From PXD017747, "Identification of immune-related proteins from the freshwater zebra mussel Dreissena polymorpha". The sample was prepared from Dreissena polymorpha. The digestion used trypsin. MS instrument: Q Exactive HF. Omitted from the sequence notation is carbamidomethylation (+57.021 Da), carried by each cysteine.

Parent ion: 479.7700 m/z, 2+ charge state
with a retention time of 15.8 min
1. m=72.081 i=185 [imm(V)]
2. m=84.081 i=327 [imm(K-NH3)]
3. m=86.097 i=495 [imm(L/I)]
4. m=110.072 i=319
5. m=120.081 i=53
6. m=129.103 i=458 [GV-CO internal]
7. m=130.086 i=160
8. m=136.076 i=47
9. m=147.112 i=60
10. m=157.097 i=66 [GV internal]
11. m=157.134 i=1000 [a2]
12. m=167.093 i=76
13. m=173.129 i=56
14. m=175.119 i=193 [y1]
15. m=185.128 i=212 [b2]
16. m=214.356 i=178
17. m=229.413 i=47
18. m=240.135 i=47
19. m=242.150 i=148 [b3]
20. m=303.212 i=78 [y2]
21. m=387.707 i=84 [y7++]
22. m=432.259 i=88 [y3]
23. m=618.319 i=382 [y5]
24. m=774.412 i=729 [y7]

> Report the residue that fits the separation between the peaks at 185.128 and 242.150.
The distance between the peaks is 57.022, which fits the residue mass of glycine (G), 57.021.

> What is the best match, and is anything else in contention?
AIGVADEKR (almost certain)

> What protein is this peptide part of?
Cytosolic fatty-acid binding proteins domain-containing protein (DPMN_011592, A0A9D4N4D6), residues 22 to 30.

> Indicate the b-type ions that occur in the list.
b2 and b3.

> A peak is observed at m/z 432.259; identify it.
The peak at m/z 432.259 is the ion y3, which here means the last 3 residues (EKR), charge 1+.